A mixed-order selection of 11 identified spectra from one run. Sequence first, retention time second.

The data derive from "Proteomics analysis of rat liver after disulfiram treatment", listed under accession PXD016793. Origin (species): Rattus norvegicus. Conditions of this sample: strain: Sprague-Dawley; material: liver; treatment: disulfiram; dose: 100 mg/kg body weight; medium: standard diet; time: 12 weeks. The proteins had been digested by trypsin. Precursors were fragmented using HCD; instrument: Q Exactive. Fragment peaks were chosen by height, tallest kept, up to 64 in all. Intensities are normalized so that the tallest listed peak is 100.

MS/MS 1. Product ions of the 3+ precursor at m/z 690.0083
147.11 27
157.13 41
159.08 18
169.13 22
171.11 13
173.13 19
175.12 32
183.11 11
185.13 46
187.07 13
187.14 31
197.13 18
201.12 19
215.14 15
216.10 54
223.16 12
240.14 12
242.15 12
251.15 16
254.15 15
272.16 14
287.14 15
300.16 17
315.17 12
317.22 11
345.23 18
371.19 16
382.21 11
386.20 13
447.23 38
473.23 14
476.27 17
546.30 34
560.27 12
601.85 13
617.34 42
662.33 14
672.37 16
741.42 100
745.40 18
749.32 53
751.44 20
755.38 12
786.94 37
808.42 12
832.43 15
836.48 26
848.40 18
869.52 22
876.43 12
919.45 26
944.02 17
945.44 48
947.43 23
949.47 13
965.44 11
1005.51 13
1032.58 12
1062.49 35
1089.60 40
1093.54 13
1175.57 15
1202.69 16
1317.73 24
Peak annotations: 175.12 is y1 +R, 447.23 is y4 +SNA, 546.30 is y5 +V, 617.34 is y6 +A, 745.40 is y7 +Q, 832.43 is y8 +S, 919.45 is y9 +S, 171.11 is b2 +LG, 965.44 is b9, 947.43 is b9-H2O, 254.15 is int(GLT-H2O), 272.16 is int(GLT), 386.20 is int(SQAV)
Leading candidate: LGNDFM(ox)GLTLASSQAVSNAR
Assignment confidence: firm, 99%
Elution time: 107.5 minutes

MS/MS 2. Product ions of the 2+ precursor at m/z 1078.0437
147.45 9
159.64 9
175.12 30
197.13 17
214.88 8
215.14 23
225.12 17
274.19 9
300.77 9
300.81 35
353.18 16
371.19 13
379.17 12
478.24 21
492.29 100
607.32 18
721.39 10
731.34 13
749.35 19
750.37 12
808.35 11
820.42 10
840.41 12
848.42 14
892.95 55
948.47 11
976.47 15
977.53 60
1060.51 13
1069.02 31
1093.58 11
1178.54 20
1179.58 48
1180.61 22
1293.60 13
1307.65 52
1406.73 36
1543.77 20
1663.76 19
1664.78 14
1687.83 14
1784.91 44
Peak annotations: 175.12 is y1 +R, 274.19 is y2 +V, 492.29 is y4 +AF, 607.32 is y5 +D, 977.53 is y8 +KEI, 1307.65 is y11 +QSD, 1406.73 is y12 +V, 1543.77 is y13 +H, 1687.83 is y15 +GS, 1784.91 is y16 +P, 892.95 is y16^2, 371.19 is b3 +ELQ, 749.35 is b7, 848.42 is b8 +V, 976.47 is b9 +Q, 1178.54 is b11 +SD, 948.47 is y17-NH3^2, 225.12 is b2-H2O, 353.18 is b3-H2O, 731.34 is b7-H2O, 215.14 is a2, 1069.02 is prec-H2O^2, 379.17 is int(PGSH), 478.24 is int(PGSHV)
Leading candidate: ELQPGSHVQSDKEIDAFVR
Assignment confidence: firm, 99%
Elution time: 77.5 minutes

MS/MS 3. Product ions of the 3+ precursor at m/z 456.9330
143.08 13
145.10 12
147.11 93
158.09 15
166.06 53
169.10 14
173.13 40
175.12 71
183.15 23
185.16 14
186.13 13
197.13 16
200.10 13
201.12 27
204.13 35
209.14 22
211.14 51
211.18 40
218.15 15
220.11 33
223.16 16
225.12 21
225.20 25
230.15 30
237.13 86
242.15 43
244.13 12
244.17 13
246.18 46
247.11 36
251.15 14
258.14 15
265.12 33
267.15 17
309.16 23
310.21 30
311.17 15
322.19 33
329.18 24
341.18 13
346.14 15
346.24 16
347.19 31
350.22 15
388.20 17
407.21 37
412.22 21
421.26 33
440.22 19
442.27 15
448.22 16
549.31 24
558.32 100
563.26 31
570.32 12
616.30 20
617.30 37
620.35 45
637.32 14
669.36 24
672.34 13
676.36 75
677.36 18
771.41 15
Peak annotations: 147.11 is y1 +K, 218.15 is y2 +A, 346.24 is y3 +K, 558.32 is y5 +PD, 242.15 is b2 +LQ, 329.18 is b3 +S, 442.27 is b4 +L, 570.32 is b5 +Q, 201.12 is y2-NH3, 669.36 is y6-NH3, 225.12 is b2-NH3, 311.17 is b3-H2O, 341.18 is int(PDK), 412.22 is int(PDKA)
Leading candidate: LQSLQLQPDKAK
Assignment confidence: firm, 99%
Elution time: 59.2 minutes

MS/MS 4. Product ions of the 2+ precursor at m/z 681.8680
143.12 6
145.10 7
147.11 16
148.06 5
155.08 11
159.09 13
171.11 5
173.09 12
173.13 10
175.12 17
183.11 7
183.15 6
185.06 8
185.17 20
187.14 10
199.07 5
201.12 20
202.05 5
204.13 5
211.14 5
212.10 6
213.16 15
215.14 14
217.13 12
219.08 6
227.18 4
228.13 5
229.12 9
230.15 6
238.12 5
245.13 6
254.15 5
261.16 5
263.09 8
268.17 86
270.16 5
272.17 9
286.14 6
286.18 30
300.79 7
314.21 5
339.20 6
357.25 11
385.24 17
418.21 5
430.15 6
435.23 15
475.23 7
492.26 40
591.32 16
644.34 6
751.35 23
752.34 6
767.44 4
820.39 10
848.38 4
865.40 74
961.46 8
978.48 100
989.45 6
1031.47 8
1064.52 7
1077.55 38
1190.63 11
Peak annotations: 175.12 is y1 +R, 435.23 is y3 +PY, 492.26 is y4 +G, 591.32 is y5 +V, 751.35 is y6 +C(cam), 865.40 is y7 +N, 978.48 is y8 +L, 1077.55 is y9 +V, 1190.63 is y10 +L, 173.09 is b2 +AT, 286.18 is b3 +L, 385.24 is b4 +V, 418.21 is y3-NH3, 475.23 is y4-NH3, 961.46 is y8-NH3, 155.08 is b2-H2O, 268.17 is b3-H2O, 145.10 is a2, 357.25 is a4, 185.17 is int(LV-CO), 187.14 is int(TL-CO), 213.16 is int(LV), 215.14 is int(TL), 228.13 is int(LN), 254.15 is int(VGP), 314.21 is int(TLV)
Leading candidate: ATLVLNC(cam)VGPYR
Assignment confidence: good, 90%
Elution time: 94.3 minutes

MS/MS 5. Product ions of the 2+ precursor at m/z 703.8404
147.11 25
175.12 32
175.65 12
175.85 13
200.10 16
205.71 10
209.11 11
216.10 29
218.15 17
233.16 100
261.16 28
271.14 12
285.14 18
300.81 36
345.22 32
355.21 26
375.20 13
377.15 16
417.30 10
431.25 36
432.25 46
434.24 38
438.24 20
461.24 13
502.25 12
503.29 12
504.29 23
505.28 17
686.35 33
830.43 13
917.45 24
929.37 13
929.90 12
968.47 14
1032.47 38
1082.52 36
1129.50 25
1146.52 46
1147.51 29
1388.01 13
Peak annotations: 147.11 is y1 +K, 218.15 is y2 +A, 355.21 is y3 +H, 502.25 is y4 +M(ox), 830.43 is y7 +TNI, 917.45 is y8 +S, 1032.47 is y9 +D, 1146.52 is y10 +N, 261.16 is b2 +IF, 375.20 is b3 +N, 438.24 is y4-CH4SO, 1082.52 is y10-CH4SO, 1129.50 is y10-NH3, 233.16 is a2, 377.15 is int(FND)
Leading candidate: IFNDSTNIM(ox)HAK
Assignment confidence: firm, 99%
Elution time: 48.0 minutes

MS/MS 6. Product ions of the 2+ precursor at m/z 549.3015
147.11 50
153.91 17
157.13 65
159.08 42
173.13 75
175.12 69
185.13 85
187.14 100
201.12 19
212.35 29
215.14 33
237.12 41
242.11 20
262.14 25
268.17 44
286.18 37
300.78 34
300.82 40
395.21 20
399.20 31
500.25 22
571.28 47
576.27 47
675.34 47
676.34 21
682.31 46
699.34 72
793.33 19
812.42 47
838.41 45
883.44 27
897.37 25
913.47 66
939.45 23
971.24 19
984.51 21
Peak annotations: 147.11 is y1 +K, 262.14 is y2 +D, 399.20 is y3 +H, 500.25 is y4 +T, 571.28 is y5 +A, 699.34 is y6 +Q, 812.42 is y7 +L, 913.47 is y8 +T, 984.51 is y9 +A, 185.13 is b2 +LA, 286.18 is b3 +T, 682.31 is y6-NH3, 268.17 is b3-H2O, 157.13 is a2, 187.14 is int(TL-CO), 215.14 is int(TL)
Leading candidate: LATLQATHDK
Assignment confidence: firm, 99%
Likely co-fragmented peptide: SATYVNTEGR/2 at m/z 549.27, with 159.08 is b2, 175.12 is y1, 576.27 is y5, 675.34 is y6, 838.41 is y7, 939.45 is y8
Elution time: 34.4 minutes

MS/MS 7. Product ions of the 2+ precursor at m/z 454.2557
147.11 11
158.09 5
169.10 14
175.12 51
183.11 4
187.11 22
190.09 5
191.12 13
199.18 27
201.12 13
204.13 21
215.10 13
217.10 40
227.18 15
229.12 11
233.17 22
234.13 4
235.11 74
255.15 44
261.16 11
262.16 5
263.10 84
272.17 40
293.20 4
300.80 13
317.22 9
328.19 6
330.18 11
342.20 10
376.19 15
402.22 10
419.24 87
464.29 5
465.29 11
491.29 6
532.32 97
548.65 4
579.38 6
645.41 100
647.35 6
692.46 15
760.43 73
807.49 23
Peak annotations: 175.12 is y1 +R, 272.17 is y2 +P, 419.24 is y3 +F, 532.32 is y4 +L, 645.41 is y5 +L, 760.43 is y6 +D, 263.10 is b2 +FD, 376.19 is b3 +L, 158.09 is y1-NH3, 255.15 is y2-NH3, 402.22 is y3-NH3, 235.11 is a2, 199.18 is int(LL-CO), 201.12 is int(DL-CO), 227.18 is int(LL), 229.12 is int(DL), 233.17 is int(LF-CO), 261.16 is int(LF), 342.20 is int(DLL)
Leading candidate: FDLLFPR
Assignment confidence: firm, 99%
Elution time: 118.8 minutes

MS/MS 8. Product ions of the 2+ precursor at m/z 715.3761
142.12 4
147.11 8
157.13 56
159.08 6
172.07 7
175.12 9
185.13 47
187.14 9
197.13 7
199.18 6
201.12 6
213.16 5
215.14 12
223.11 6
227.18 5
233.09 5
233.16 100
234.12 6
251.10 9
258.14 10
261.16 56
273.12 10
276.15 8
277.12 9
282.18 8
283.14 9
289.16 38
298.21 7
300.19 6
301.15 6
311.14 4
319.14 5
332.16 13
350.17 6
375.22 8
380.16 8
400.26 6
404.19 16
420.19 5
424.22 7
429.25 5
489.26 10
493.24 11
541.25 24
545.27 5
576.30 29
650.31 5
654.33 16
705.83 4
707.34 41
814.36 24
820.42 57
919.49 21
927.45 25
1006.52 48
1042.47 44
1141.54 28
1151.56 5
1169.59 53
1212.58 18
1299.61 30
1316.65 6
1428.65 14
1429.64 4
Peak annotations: 147.11 is y1 +K, 276.15 is y2 +E, 375.22 is y3 +V, 489.26 is y4 +N, 576.30 is y5 +S, 707.34 is y6 +M, 820.42 is y7 +L, 919.49 is y8 +V, 1006.52 is y9 +S, 1169.59 is y10 +Y, 1316.65 is y11 +F, 261.16 is b2 +LF, 424.22 is b3 +Y, 258.14 is y2-H2O, 650.31 is y11-NH3^2, 493.24 is b4-H2O, 233.16 is a2, 213.16 is int(VL), 223.11 is int(YS-CO), 233.09 is int(YS-H2O), 251.10 is int(YS), 282.18 is int(SVL-H2O), 283.14 is int(FY-CO), 300.19 is int(SVL), 301.15 is int(SNV), 311.14 is int(FY), 332.16 is int(LMS), 350.17 is int(YSV)
Leading candidate: LFYSVLMSNVEK
Assignment confidence: firm, 99%
Likely co-fragmented peptide: ALLTGNFESAVDLC(cam)LHDNR/3 at m/z 715.68, with 175.12 is y1, 185.13 is b2, 289.16 is y2, 298.21 is b3, 404.19 is y3, 541.25 is y4, 654.33 is y5, 814.36 is y6, 927.45 is y7, 1042.47 is y8, 1141.54 is y9, 1212.58 is y10, 1299.61 is y11, 1428.65 is y12
Elution time: 120.2 minutes

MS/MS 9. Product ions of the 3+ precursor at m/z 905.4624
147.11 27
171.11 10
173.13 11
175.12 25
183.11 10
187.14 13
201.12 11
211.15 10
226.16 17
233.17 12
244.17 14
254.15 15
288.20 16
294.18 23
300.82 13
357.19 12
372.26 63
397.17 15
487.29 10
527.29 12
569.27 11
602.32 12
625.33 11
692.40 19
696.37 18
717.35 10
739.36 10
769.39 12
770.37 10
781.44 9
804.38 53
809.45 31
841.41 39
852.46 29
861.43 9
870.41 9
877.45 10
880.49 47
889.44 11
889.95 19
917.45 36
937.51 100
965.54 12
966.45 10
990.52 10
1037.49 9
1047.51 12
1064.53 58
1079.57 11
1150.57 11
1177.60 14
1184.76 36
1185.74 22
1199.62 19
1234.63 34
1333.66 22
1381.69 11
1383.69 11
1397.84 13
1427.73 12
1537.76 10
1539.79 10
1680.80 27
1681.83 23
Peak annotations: 147.11 is y1 +K, 372.26 is y3 +PK, 487.29 is y4 +D, 602.32 is y5 +D, 717.35 is y6 +D, 804.38 is y7 +S, 917.45 is y8 +L, 1064.53 is y9 +F, 1177.60 is y10 +L, 1234.63 is y11 +G, 1381.69 is y12 +F, 1680.80 is y15 +PSD, 889.44 is y16^2 +P, 625.33 is b5, 696.37 is b6 +A, 809.45 is b7 +L, 880.49 is b8 +A, 937.51 is b9 +G, 1333.66 is b13, 1537.76 is b15 +FG, 769.39 is b15^2, 1047.51 is y9-NH3, 990.52 is b19-H2O^2, 171.11 is int(GL), 173.13 is int(LS-CO), 183.11 is int(LS-H2O), 201.12 is int(LS), 211.15 is int(IP), 226.16 is int(PK), 397.17 is int(PPSD), 889.95 is y16^2 iso1
Leading candidate: ERIPEALAGPPSDFGLFLSDDDPKK
Assignment confidence: firm, 99%
Elution time: 128.4 minutes

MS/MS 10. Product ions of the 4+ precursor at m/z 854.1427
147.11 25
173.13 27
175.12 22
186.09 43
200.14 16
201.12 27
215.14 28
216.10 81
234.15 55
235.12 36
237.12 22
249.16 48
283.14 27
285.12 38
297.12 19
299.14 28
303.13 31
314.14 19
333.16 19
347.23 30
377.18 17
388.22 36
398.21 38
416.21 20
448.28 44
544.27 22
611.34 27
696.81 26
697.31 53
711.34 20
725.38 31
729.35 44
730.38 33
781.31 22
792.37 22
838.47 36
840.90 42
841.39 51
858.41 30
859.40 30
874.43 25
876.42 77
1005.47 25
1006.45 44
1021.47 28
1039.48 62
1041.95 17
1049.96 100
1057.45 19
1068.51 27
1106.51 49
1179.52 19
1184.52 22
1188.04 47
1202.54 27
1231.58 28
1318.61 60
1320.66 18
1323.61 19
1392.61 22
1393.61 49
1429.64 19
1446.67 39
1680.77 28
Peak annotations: 147.11 is y1 +K, 234.15 is y2 +S, 347.23 is y3 +L, 448.28 is y4 +T, 611.34 is y5 +Y, 725.38 is y6 +N, 838.47 is y7 +L, 1068.51 is y9 +DD, 1231.58 is y10 +Y, 1318.61 is y11 +S, 1446.67 is y12 +Q, 792.37 is y13^2 +H, 1680.77 is y14 +P, 840.90 is y14^2, 1006.45 is y17^2 +DDT, 1049.96 is y18^2 +S, 1106.51 is y19^2 +I, 1188.04 is y20^2 +Y, 216.10 is b2 +SQ, 303.13 is b3 +S, 416.21 is b4 +I, 544.27 is b5 +Q, 729.35 is b7 +GQ, 876.42 is b8 +F, 1039.48 is b9 +Y, 1202.54 is b10 +Y, 1429.64 is y12-NH3, 1179.52 is y20-NH3^2, 285.12 is b3-H2O, 398.21 is b4-H2O, 711.34 is b7-H2O, 858.41 is b8-H2O, 859.40 is b8-NH3, 1021.47 is b9-H2O, 1184.52 is b10-H2O, 1393.61 is b24-NH3^2, 388.22 is a4, 173.13 is int(SI-CO), 186.09 is int(QG), 201.12 is int(SI), 215.14 is int(TL), 314.14 is int(QGQ), 333.16 is int(GQF), 841.39 is y14^2 iso1
Leading candidate: SQSIQGQFYYISDDTPHQSYDDLNYTLSK
Assignment confidence: firm, 99%
Elution time: 116.1 minutes

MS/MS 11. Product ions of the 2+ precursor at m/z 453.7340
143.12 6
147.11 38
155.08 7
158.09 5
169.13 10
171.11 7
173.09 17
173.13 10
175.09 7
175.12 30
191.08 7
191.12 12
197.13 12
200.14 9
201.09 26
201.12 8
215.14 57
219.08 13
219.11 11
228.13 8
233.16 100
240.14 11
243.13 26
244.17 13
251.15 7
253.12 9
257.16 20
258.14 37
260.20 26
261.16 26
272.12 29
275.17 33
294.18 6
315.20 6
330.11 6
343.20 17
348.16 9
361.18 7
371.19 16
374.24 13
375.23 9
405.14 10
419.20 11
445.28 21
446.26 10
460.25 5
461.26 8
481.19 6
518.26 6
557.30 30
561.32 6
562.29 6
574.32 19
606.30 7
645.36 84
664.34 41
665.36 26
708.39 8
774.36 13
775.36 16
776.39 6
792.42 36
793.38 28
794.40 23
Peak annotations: 147.11 is y1 +K, 260.20 is y2 +L, 375.23 is y3 +D, 446.26 is y4 +A, 664.34 is y6 +SM, 793.38 is y7 +E, 243.13 is b2 +IE, 775.36 is y7-H2O, 215.14 is a2, 405.14 is int(SMAD)
Leading candidate: IESMADLK
Assignment confidence: firm, 99%
Likely co-fragmented peptide: LFAEAVQK/2 at m/z 453.26, with 261.16 is b2, 275.17 is y2, 374.24 is y3, 445.28 is y4, 574.32 is y5, 645.36 is y6
Elution time: 57.6 minutes